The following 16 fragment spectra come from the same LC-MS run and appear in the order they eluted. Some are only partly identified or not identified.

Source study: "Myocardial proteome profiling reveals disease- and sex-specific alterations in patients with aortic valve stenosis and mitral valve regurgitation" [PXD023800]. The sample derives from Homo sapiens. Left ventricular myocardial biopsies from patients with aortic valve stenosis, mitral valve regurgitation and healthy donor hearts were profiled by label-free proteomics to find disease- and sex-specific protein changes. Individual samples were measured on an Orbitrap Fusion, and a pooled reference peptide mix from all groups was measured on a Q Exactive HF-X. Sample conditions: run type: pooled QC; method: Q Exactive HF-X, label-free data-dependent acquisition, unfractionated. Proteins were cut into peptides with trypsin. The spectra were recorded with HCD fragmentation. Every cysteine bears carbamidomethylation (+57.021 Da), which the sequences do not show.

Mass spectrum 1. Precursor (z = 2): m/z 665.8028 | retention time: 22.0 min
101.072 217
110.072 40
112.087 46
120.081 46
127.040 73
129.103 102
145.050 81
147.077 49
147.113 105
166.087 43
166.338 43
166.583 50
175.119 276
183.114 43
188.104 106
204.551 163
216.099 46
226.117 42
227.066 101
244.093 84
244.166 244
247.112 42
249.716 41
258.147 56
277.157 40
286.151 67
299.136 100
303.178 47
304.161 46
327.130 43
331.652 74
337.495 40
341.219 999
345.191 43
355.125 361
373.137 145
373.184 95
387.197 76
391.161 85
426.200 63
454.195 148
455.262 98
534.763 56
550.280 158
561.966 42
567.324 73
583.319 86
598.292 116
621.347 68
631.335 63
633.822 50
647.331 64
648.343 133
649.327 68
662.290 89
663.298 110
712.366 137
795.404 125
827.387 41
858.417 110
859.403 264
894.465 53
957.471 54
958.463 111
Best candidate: EDQVM(ox)Q(deam)QNPPK
Confidence in the match: strong
Not ruled out: EDQVM(ox)QQ(deam)NPPK (very weak)
Positional isomers that this scan does not fully resolve.
Theoretical neutral mass: 1329.5871 Da
Mass error: +3.0 ppm
Matched intensity: 51%
Species: Homo sapiens
Peaks accounted for (first sequence): imm. Q 101.07 | y1-H2O 129.10 | y1 147.11 | int DQ-CO 216.10 | b2-H2O 227.07 | int DQ 244.09 | y2 244.17 | int VM(ox) 247.11 | y3 341.22 | b3-H2O 355.13 | b3 373.14 | b4-H2O 454.20 | y4 455.26 | y5 583.32 | y6 712.37 | y7-CH4SO 795.40 | y7 859.40 | y8-CH4SO 894.47 | y8 958.46

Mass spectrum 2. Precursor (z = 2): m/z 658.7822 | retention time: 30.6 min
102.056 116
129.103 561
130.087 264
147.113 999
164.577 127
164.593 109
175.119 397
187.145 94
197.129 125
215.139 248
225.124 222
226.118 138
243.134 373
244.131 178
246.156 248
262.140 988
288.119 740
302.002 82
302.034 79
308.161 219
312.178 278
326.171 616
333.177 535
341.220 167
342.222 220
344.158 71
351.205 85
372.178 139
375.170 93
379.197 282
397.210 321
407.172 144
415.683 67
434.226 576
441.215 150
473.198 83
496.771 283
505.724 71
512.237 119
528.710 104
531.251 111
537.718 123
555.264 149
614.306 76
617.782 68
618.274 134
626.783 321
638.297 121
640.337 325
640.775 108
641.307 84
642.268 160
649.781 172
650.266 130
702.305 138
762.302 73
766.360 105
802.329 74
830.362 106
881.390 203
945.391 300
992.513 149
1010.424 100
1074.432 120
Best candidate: (fo)-TLEDQM(ox)NEHR
Confidence in the match: moderate
Not ruled out: T(fo)LEDQM(ox)NEHR (very weak)
Positional isomers that this scan does not fully resolve.
Species: Homo sapiens
Peaks accounted for (first sequence): a1 102.06 | y1 175.12 | a2 215.14 | b2-H2O 225.12 | b2 243.13 | y2 312.18 | b3 372.18 | y6-NH3(2+) 407.17 | y6(2+) 415.68 | y7(2+) 473.20 | y8-H2O(2+) 528.71 | y8(2+) 537.72 | y4 555.26 | precursor-CH4SO(2+) 626.78 | precursor-H2O(2+) 649.78 | precursor-NH3(2+) 650.27 | y5 702.31 | b6 762.30 | y6-CH4SO 766.36 | y6 830.36 | y7-CH4SO 881.39 | y7 945.39 | y8 1074.43

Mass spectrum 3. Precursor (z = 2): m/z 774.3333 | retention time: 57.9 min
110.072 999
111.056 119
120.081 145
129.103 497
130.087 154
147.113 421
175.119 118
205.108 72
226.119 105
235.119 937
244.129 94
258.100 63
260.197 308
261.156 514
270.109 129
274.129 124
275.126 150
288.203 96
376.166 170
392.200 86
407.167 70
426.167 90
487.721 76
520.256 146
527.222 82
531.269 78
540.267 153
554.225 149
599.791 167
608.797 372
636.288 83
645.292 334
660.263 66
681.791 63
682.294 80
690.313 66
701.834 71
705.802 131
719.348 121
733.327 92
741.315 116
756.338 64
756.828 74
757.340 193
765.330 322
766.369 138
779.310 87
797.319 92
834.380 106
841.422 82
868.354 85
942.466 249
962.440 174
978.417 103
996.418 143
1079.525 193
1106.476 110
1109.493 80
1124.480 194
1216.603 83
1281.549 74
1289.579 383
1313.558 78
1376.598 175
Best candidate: HPGDFGADAQGAM(diox)NK
Confidence in the match: strong
Not ruled out: none
Theoretical neutral mass: 1546.6471 Da
Mass error: +3.2 ppm
Matched intensity: 48%
Species: Homo sapiens
Peaks accounted for: imm. H 110.07 | imm. F 120.08 | y1-H2O 129.10 | y1-NH3 130.09 | y1 147.11 | b2 235.12 | y2-NH3 244.13 | y2 261.16 | int PGD 270.11 | b3-H2O 274.13 | b4 407.17 | b11(2+) 527.22 | b7 682.29 | y14(2+) 705.80 | precursor-H2O(2+) 765.33 | b8-H2O 779.31 | b8 797.32 | b9 868.35 | b10 996.42 | b12-H2O 1106.48 | b12 1124.48

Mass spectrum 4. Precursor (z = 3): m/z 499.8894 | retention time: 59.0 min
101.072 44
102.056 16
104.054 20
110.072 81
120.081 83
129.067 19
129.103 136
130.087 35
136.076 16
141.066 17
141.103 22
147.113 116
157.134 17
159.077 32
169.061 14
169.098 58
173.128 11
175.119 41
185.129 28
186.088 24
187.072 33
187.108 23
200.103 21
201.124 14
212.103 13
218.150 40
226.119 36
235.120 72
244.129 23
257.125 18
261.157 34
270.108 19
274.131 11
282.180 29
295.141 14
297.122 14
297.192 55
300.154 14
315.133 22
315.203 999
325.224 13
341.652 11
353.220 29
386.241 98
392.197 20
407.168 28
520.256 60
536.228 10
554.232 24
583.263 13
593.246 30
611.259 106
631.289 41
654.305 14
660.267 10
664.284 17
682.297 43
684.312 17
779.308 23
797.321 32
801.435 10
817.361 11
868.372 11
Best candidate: not identified

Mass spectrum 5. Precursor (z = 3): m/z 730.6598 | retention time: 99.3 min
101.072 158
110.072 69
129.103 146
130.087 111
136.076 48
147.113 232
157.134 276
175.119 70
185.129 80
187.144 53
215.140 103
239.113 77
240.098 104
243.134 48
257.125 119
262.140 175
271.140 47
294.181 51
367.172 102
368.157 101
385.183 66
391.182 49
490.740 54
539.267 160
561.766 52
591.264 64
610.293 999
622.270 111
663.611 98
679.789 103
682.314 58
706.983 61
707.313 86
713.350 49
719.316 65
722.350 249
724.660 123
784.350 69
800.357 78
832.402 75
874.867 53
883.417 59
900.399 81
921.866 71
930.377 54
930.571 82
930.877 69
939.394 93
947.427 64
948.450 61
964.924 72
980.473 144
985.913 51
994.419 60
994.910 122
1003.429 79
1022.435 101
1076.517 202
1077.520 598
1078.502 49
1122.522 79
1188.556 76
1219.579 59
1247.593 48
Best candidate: ALQEAHQQALDDLQAEEDK with a calcium ion in place of two protons (+37.947 Da); the site is not settled
Confidence in the match: strong
Not ruled out: none
Peaks accounted for: imm. Q 101.07 | imm. H 110.07 | y1-H2O 129.10 | y1-NH3 130.09 | y1 147.11 | a2 157.13 | b2 185.13 | y2 262.14 | y3 391.18 | y5 591.26 | b11(2+) 622.27 | b12(2+) 679.79 | y18(3+) 706.98 | y18(3+) 13C 707.31 | y6 719.32 | precursor-H2O(3+) 724.66 | b14(2+) 800.36 | y7 832.40 | y15(2+) 874.87 | b16(2+) 900.40 | y16-H2O(2+) 930.38 | y16-NH3(2+) 930.88 | y16(2+) 939.39 | y8 947.43 | b17(2+) 964.92 | y17-H2O(2+) 994.42 | y17-NH3(2+) 994.91 | y17(2+) 1003.43 | b18(2+) 1022.44

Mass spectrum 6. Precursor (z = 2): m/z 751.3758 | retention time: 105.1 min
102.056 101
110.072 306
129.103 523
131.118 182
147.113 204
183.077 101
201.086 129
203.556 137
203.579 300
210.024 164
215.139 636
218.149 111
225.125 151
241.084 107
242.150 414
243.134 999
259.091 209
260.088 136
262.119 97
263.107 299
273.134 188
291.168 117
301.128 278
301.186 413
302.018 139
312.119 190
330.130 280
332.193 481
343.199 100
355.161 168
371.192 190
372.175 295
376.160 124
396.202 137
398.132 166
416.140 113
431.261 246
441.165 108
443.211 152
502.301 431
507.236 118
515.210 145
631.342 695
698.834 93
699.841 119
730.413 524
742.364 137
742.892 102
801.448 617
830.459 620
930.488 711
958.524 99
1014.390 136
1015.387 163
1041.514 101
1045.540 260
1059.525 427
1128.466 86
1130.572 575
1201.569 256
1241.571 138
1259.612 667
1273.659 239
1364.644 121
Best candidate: LQ(deam)EAEEAVEAVNAK
Confidence in the match: moderate
Not ruled out: LQEAEEAVEAVNAK as its M+1 isotope (very weak)
The extra dalton could be deamidation or an isotope peak.
Species: Homo sapiens
Peaks accounted for (first sequence): imm. E 102.06 | y1-H2O 129.10 | y1 147.11 | int EA-H2O 183.08 | int EA 201.09 | a2 215.14 | y2 218.15 | b2-H2O 225.13 | int Q(deam)E-H2O 241.08 | b2 243.13 | int Q(deam)E 259.09 | int Q(deam)EA-H2O 312.12 | int Q(deam)EA 330.13 | y3 332.19 | int AVEA 371.19 | b3 372.18 | y4 431.26 | b4 443.21 | y5 502.30 | y6 631.34 | y7 730.41 | precursor-H2O(2+) 742.36 | y8 801.45 | y9 930.49 | y10-H2O 1041.51 | y10 1059.53 | y11 1130.57 | y12 1259.61

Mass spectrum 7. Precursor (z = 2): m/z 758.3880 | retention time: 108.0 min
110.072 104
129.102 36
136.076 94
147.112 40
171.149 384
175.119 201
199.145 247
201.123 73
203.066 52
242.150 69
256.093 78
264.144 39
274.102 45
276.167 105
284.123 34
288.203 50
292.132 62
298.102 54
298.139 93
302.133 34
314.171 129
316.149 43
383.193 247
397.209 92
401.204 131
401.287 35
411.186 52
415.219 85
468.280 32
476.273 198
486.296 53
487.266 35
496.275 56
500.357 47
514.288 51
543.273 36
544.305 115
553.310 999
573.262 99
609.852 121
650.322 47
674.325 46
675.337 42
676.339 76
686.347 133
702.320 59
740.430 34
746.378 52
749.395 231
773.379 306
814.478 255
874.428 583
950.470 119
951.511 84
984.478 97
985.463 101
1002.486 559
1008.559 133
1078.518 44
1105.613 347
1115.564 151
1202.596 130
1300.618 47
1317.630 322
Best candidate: VVDSLQTSLD(-h2o)AETR
Confidence in the match: weak
Not ruled out: VVDSLQTSLDAE(-h2o)TR (very weak)
Positional isomers that this scan does not fully resolve.
Peaks accounted for (first sequence): a2 171.15 | y1 175.12 | b2 199.15 | int SL 201.12 | int DS 203.07 | int LQ 242.15 | y2 276.17 | int VDS-H2O 284.12 | int D(-h2o)AE 298.10 | int SLD(-h2o) 298.14 | int VDS 302.13 | b3 314.17 | int DSL 316.15 | b4-H2O 383.19 | b4 401.20 | int LD(-h2o)AE 411.19 | int VDSL 415.22 | a5 486.30 | b5-H2O 496.28 | b5 514.29 | y5 573.26 | y6 686.35 | y7 773.38 | y8 874.43 | y9-H2O 984.48 | y9-NH3 985.46 | y9 1002.49 | y10 1115.56 | y11 1202.60 | y12 1317.63

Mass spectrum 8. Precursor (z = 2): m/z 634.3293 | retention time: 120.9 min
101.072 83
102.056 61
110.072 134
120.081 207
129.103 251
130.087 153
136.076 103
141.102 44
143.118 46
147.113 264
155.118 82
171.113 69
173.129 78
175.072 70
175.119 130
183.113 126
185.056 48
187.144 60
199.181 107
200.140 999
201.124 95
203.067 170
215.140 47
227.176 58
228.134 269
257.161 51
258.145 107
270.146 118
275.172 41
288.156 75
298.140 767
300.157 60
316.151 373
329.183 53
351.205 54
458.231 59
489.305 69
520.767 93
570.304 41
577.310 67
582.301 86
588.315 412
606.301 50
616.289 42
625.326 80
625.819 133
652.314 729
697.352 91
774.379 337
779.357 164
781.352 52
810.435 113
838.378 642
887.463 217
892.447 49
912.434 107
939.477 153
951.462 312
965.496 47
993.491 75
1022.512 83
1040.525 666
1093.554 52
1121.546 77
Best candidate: NITEIADLTQK with a sodium ion in place of a proton (+21.982 Da); the site is not settled
Confidence in the match: strong
Not ruled out: none
Species: Homo sapiens
Peaks accounted for: imm. Q 101.07 | imm. E 102.06 | y1-H2O 129.10 | y1-NH3 130.09 | y1 147.11 | a2 200.14 | b2 228.13 | y2-H2O 257.16 | y2-NH3 258.15 | y2 275.17 | b3 329.18 | b4 458.23 | y4 489.31 | y9(2+) 520.77 | y10(2+) 577.31 | precursor-H2O(2+) 625.33 | precursor-NH3(2+) 625.82 | y6 697.35 | b7 779.36 | y7 810.44 | b8 892.45 | y8 939.48 | a9 965.50 | b9 993.49 | y9-H2O 1022.51 | y9 1040.53 | a10 1093.55 | b10 1121.55

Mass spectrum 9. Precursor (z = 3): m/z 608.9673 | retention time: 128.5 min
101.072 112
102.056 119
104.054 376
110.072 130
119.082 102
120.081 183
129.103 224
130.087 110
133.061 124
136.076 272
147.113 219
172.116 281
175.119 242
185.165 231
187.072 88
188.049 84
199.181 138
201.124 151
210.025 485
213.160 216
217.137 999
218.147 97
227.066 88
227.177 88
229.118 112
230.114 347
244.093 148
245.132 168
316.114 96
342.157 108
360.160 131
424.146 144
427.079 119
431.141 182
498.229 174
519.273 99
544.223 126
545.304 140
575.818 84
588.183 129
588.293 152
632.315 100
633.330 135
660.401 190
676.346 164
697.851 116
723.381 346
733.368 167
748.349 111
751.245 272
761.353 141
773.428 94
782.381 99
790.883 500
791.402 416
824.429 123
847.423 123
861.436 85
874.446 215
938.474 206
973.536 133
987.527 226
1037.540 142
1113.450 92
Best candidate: MLDAEDIVNTPKPD(-h2o)ER
Confidence in the match: weak
Not ruled out: MLDAEDIVNTPKPDE(-h2o)R (very weak)
Positional isomers that this scan does not fully resolve.
Species: Homo sapiens
Peaks accounted for (first sequence): imm. E 102.06 | imm. M 104.05 | y1 175.12 | a2 217.14 | b2 245.13 | int DAE 316.11 | b3 360.16 | int DAED 431.14 | y4 498.23 | y9(2+) 519.27 | y10(2+) 575.82 | y11(2+) 633.33 | y12(2+) 697.85 | y6 723.38 | y13(2+) 733.37 | y14(2+) 790.88 | y7 824.43 | y15(2+) 847.42 | y8 938.47 | y9 1037.54

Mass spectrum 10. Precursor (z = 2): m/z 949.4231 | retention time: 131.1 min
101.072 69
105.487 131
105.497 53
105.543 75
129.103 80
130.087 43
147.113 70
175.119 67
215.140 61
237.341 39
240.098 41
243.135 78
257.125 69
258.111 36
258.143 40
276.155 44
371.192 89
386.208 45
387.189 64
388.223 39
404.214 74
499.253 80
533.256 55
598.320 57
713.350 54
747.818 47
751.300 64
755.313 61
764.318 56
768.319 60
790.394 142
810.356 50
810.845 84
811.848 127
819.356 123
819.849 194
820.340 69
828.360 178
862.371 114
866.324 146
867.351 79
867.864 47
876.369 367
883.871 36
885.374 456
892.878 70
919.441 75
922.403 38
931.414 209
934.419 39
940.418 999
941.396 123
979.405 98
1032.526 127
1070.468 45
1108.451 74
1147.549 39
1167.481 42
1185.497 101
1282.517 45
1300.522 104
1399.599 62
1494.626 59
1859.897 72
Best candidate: LEQQVDDLEGSLEQEK plus a calcium ion in place of two protons (+37.947 Da), site not determined
Confidence in the match: strong
Not ruled out: none
Peaks accounted for: imm. Q 101.07 | y1-H2O 129.10 | y1-NH3 130.09 | y1 147.11 | a2 215.14 | int EQ-H2O 240.10 | b2 243.14 | int QQ 257.13 | int EQ 258.11 | y2-H2O 258.14 | y2 276.16 | b3 371.19 | y3-H2O 386.21 | y3-NH3 387.19 | y3 404.21 | b4 499.25 | y4 533.26 | b5 598.32 | b6 713.35 | y7 790.39 | y14-H2O(2+) 819.36 | y14-NH3(2+) 819.85 | y14(2+) 828.36 | b7 866.32 | y15-H2O(2+) 883.87 | y15(2+) 892.88 | y8 919.44 | precursor-H2O(2+) 940.42 | b8 979.41 | y9 1032.53 | b9 1108.45 | y10-H2O 1167.48 | y10 1185.50 | y11-H2O 1282.52 | y11 1300.52 | y12 1399.60 | b13 1494.63

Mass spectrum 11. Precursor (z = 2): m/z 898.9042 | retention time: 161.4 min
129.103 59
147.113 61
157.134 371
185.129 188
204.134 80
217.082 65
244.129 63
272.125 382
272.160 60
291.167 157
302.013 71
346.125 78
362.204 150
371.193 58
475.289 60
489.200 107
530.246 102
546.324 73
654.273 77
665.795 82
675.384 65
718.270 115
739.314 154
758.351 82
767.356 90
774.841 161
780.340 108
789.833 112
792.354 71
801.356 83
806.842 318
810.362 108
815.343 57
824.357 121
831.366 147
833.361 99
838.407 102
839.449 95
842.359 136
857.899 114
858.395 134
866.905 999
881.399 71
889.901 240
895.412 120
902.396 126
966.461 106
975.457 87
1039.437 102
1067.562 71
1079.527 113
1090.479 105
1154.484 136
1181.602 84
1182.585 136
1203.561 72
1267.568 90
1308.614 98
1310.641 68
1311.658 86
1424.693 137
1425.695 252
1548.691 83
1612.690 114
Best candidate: AISEELDHALNDM(ox)TSI + a sodium ion in place of a proton (+21.982 Da) (site open)
Confidence in the match: strong
Not ruled out: none
Peaks accounted for: a2 157.13 | b2 185.13 | b3 272.16 | int SEE 346.13 | b5 530.25 | y6-CH4SO 654.27 | b12(2+) 665.80 | y6 718.27 | b13(2+) 739.31 | b7 758.35 | y7-CH4SO 767.36 | y14-CH4SO(2+) 774.84 | b14(2+) 789.83 | y14(2+) 806.84 | b15-H2O(2+) 824.36 | y7 831.37 | b15(2+) 833.36 | precursor-CH4SO(2+) 866.91 | precursor-H2O(2+) 889.90 | b8 895.41 | y8 902.40 | b9 966.46 | y9-CH4SO 975.46 | y9 1039.44 | b10 1079.53 | y10-CH4SO 1090.48 | y10 1154.48 | y11-CH4SO 1203.56 | y11 1267.57 | y14 1612.69

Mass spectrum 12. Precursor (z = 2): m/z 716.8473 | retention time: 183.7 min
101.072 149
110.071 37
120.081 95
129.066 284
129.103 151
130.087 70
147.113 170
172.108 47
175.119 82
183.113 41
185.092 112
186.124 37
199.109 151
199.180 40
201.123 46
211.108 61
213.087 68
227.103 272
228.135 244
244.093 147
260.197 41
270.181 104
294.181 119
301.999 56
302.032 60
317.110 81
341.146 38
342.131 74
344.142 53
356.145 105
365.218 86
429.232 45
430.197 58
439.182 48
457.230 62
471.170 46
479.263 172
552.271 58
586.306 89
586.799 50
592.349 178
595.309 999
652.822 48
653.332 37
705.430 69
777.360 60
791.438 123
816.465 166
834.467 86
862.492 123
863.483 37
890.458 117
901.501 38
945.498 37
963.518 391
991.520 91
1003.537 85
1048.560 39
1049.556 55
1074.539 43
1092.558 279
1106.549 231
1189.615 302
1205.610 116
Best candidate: GADPEET(fo)ILNAFK
Confidence in the match: strong
Not ruled out: none
Theoretical neutral mass: 1431.6882 Da
Mass error: -5.7 ppm
Matched intensity: 71%
Species: Homo sapiens
Peaks accounted for: a2 101.07 | imm. F 120.08 | b2 129.07 | y1-H2O 129.10 | y1-NH3 130.09 | y1 147.11 | int DP-CO 185.09 | int PE-CO 199.11 | int DP 213.09 | int PE 227.10 | int LN 228.14 | b3 244.09 | y2 294.18 | b4 341.15 | int DPE 342.13 | int PEE 356.15 | y3 365.22 | int DPEE 471.17 | y4 479.26 | y10-H2O(2+) 586.31 | y10-NH3(2+) 586.80 | y5 592.35 | y10(2+) 595.31 | y11(2+) 652.82 | y6 705.43 | y7-H2O 816.47 | y7 834.47 | y8-H2O 945.50 | y8 963.52 | y9-H2O 1074.54 | y9 1092.56 | y10 1189.62

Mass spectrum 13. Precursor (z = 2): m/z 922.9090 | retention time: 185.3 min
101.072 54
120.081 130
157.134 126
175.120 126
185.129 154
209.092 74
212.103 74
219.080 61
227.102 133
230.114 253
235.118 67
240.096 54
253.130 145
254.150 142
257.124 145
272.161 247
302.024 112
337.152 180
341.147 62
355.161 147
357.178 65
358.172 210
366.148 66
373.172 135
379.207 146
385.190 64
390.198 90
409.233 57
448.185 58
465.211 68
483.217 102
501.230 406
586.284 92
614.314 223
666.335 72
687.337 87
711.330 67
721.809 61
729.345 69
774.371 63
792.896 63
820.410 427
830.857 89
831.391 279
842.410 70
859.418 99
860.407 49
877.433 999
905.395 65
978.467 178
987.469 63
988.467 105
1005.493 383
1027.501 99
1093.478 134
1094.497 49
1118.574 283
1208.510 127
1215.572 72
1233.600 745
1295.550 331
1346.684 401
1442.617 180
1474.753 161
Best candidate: ALSMFSDDFGSFMRPH
Confidence in the match: very strong
Not ruled out: none
Theoretical neutral mass: 1843.8022 Da
Mass error: +0.7 ppm
Matched intensity: 27%
Species: Homo sapiens
Peaks accounted for: imm. F 120.08 | a2 157.13 | b2 185.13 | y2-H2O 235.12 | y2 253.13 | b3-H2O 254.15 | b3 272.16 | int SMF 366.15 | b4-H2O 385.19 | y3 409.23 | y5 687.34 | y12(2+) 721.81 | y6 774.37 | y14(2+) 830.86 | y7 831.39 | y8 978.47 | y9 1093.48 | y10 1208.51 | y11 1295.55 | y12 1442.62

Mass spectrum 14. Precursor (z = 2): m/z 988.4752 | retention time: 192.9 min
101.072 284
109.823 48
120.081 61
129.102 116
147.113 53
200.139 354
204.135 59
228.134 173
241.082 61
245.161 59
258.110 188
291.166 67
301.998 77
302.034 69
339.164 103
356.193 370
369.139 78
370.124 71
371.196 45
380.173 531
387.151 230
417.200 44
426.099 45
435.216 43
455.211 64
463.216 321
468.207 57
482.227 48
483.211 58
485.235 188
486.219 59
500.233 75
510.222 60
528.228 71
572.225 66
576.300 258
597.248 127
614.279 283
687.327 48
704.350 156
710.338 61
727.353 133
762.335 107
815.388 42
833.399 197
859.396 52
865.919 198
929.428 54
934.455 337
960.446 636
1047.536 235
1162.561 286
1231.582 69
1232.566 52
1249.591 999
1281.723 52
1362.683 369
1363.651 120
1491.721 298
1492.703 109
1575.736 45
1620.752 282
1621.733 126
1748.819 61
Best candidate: NLQEEISDLTEQLGS(fo)SGK
Confidence in the match: strong
Not ruled out: none
Theoretical neutral mass: 1974.9382 Da
Mass error: -1.2 ppm
Matched intensity: 73%
Species: Homo sapiens
Peaks accounted for: imm. Q 101.07 | y1-H2O 129.10 | y1 147.11 | a2 200.14 | y2 204.14 | b2 228.13 | int QE 258.11 | y3 291.17 | b3-NH3 339.16 | b3 356.19 | int QEE-H2O 369.14 | int LQE 371.20 | int QEE 387.15 | int SDLT 417.20 | y5 463.22 | b4-NH3 468.21 | b4 485.24 | int LQEE 500.23 | y6 576.30 | b5-NH3 597.25 | b5 614.28 | y7-NH3 687.33 | y7 704.35 | b6-NH3 710.34 | b6 727.35 | y8-H2O 815.39 | y8 833.40 | y16-H2O(2+) 865.92 | b8 929.43 | y9 934.46 | y10 1047.54 | y11 1162.56 | y12-H2O 1231.58 | y12-NH3 1232.57 | y12 1249.59 | y13 1362.68 | y14 1491.72 | y15 1620.75 | y16 1748.82

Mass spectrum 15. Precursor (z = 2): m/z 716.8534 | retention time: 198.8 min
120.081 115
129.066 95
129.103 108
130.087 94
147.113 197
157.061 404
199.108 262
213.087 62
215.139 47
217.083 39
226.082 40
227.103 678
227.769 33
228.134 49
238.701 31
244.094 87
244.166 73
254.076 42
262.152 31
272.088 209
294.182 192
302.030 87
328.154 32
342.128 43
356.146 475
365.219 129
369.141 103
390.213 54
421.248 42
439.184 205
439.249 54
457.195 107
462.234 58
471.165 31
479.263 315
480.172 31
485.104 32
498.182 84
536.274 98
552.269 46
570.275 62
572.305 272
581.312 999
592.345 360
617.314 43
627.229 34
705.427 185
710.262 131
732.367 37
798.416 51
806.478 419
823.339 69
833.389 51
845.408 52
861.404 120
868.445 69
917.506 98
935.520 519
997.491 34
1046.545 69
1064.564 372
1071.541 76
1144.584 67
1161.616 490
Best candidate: (fo)-GADPEETILNAFK
Confidence in the match: strong
Not ruled out: none
Theoretical neutral mass: 1431.6882 Da
Mass error: +2.8 ppm
Matched intensity: 84%
Species: Homo sapiens
Peaks accounted for: imm. F 120.08 | a2 129.07 | y1-H2O 129.10 | y1-NH3 130.09 | y1 147.11 | b2 157.06 | int PE-CO 199.11 | int DP 213.09 | int TI 215.14 | int PE 227.10 | int LN 228.13 | a3 244.09 | b3-H2O 254.08 | b3 272.09 | y2 294.18 | int DPE 342.13 | int PEE 356.15 | y3 365.22 | b4 369.14 | int PEET 457.20 | y4-NH3 462.23 | y4 479.26 | b5-H2O 480.17 | b5 498.18 | int PEETI 570.28 | y10-H2O(2+) 572.31 | y10(2+) 581.31 | y5 592.35 | b6 627.23 | y6 705.43 | b7-H2O 710.26 | y7 806.48 | y8-H2O 917.51 | y8 935.52 | y9-H2O 1046.55 | y9 1064.56 | y10-NH3 1144.58 | y10 1161.62

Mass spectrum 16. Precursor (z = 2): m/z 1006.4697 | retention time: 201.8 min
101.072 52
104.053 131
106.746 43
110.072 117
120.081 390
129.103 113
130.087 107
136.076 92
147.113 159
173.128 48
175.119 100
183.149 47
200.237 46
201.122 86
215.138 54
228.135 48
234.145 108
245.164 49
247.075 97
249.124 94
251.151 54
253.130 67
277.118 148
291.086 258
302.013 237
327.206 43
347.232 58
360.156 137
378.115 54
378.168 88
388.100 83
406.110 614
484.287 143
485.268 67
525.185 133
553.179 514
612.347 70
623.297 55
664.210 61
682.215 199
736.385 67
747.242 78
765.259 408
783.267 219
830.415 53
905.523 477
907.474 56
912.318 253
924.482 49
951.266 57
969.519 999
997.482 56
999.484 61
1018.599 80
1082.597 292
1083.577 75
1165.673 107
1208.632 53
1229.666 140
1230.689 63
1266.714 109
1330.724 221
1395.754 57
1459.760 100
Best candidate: (fo)-MMDFETFLPM(ox)LQHISK
Confidence in the match: moderate
Not ruled out: (fo)-MMDFETFLP(ox)MLQHISK (very weak)
Positional isomers that this scan does not fully resolve.
Species: Homo sapiens
Peaks accounted for (first sequence): imm. Q 101.07 | imm. M 104.05 | imm. H 110.07 | imm. F 120.08 | y1-H2O 129.10 | y1-NH3 130.09 | y1 147.11 | int IS-CO 173.13 | int IS 201.12 | y2 234.15 | int MD 247.08 | int TF 249.12 | int HI 251.15 | int FE 277.12 | b2 291.09 | y3 347.23 | int FET-H2O 360.16 | a3 378.12 | int FET 378.17 | b3-H2O 388.10 | b3 406.11 | y4 484.29 | y8(2+) 485.27 | a4 525.19 | b4 553.18 | y5 612.35 | int PM(ox)LQH 623.30 | b5-H2O 664.21 | b5 682.22 | int PM(ox)LQHI 736.39 | b6-H2O 765.26 | b6 783.27 | y8-CH4SO 905.52 | b7-H2O 912.32 | y8 969.52 | y9-CH4SO 1018.60 | y9 1082.60 | y10-CH4SO 1165.67 | y10 1229.67 | y11-CH4SO 1266.71 | y11 1330.72 | y12 1459.76